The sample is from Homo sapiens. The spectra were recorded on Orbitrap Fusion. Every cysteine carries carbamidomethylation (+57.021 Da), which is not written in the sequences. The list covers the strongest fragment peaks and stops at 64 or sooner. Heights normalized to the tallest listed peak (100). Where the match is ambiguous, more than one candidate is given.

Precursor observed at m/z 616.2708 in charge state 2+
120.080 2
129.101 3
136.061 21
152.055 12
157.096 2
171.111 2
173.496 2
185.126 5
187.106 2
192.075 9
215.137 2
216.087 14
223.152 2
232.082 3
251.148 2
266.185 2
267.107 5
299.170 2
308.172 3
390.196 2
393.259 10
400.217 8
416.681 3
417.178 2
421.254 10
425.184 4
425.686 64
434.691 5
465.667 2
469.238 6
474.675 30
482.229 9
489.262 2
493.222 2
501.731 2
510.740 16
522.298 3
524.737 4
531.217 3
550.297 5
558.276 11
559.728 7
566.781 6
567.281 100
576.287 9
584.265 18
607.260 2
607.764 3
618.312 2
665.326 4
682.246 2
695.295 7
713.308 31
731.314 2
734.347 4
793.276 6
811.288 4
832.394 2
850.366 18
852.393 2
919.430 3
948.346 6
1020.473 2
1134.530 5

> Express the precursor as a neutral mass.
(m/z − 1.00728) × 2 = 1230.527 Da.

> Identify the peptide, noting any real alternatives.
LGIHEDS(+79.97)TNR(+10.01) (prob. 98%)

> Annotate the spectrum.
{"171.111": "b2", "185.126": "y1", "223.152": "internal-IH-CO", "251.148": "internal-IH", "266.185": "b3-H2O", "267.107": "internal-HE", "299.170": "y2", "308.172": "internal-GIH", "393.259": "a4", "400.217": "y3", "421.254": "b4", "425.686": "y7-H3PO4++", "465.667": "y7-H2O++", "469.238": "y4-H3PO4", "474.675": "y7++", "482.229": "y8-H3PO4++", "510.740": "y9-H3PO4++", "522.298": "a5", "531.217": "y8++", "550.297": "b5", "559.728": "y9++", "567.281": "parent-H3PO4++", "584.265": "y5-H3PO4", "607.260": "parent-H2O++", "607.764": "parent-NH3++", "665.326": "b6", "682.246": "y5", "713.308": "y6-H3PO4", "734.347": "b7-H3PO4", "793.276": "y6-H2O", "811.288": "y6", "850.366": "y7-H3PO4", "948.346": "y7", "1020.473": "y9-H3PO4"}

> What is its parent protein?
Heat shock protein HSP 90-beta (HSP90AB1, P08238), residues 439 to 448.

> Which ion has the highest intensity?
The annotation at m/z 567.281 is parent-H3PO4++, which stands for the whole peptide after loss of phosphoric acid.

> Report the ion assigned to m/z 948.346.
The peak at m/z 948.346 is the ion y7, which here means the last 7 residues (HEDSTNR), charge 1+.

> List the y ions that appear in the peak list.
y1, y2, y3, y5, y6, y7, y8 and y9.